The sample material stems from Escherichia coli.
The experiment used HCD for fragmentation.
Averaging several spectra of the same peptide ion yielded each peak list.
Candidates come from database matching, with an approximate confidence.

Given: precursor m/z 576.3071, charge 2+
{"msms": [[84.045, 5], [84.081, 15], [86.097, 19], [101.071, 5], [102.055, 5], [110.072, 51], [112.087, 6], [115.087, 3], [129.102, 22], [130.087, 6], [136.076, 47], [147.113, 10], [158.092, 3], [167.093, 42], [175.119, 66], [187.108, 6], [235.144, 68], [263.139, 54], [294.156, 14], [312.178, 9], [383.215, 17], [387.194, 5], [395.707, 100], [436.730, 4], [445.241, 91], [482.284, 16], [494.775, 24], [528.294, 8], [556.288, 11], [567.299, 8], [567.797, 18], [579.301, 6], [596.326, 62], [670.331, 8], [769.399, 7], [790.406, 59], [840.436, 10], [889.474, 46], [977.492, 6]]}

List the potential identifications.
YVVH[Carbamidomethyl]NVAHR [confident]

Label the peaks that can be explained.
imm. H 110.072
imm. R-NH3 112.087
imm. Y 136.076
y1-NH3 158.092
y1 175.119
a2 235.144
b2 263.139
int VH[Carbamidomethyl] 294.156
y2 312.178
y3 383.215
y6-NH3^2 387.194
y6^2 395.707
y7-NH3^2 436.730
y7^2 445.241
y4 482.284
y8^2 494.775
a4 528.294
b4 556.288
prec-H2O^2 567.299
prec-NH3^2 567.797
y5-NH3 579.301
y5 596.326
b5 670.331
b6 769.399
y6 790.406
b7 840.436
y7 889.474
b8 977.492